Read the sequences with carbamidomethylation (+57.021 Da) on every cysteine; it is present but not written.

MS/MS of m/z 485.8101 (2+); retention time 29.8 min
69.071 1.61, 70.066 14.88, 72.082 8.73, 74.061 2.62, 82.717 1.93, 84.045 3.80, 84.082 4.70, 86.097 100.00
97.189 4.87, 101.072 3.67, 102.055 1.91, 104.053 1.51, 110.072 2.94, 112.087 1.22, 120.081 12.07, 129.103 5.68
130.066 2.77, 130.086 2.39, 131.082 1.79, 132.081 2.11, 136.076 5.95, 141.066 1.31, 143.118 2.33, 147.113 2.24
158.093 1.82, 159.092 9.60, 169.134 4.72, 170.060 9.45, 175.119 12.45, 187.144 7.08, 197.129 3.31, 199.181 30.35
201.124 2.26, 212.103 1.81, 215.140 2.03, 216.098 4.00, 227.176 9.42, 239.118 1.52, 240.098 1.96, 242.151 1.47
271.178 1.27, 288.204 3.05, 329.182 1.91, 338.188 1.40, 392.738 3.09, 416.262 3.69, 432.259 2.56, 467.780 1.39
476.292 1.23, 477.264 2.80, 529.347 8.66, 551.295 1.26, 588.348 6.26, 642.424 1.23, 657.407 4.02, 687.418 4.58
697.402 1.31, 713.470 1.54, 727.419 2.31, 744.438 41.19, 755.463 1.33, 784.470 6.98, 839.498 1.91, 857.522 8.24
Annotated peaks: immonium Q-NH3 at 84.05; immonium L/I at 86.10; immonium Q at 101.07; immonium R-NH3 at 112.09; y1-NH3 at 158.09; y1 at 175.12; a2 at 199.18; internal LS at 201.12; internal SQ at 216.10; b2 at 227.18; internal QL at 242.15; y2-NH3 at 271.18; y2 at 288.20; internal LSQ at 329.18; y4 at 529.35; y5 at 657.41; y6-NH3 at 727.42; y6 at 744.44; y7 at 857.52
Top hit: ILSQQLLR (confidence 50%); ILSQQIIR (confidence 50%)
Measured neutral mass: 969.606 Da

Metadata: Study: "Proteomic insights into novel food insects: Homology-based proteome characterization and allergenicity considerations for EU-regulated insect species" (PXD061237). Conditions of this sample: material: dried whole insect powder. Protease used: trypsin. What were the spectra measured on? Q Exactive HF.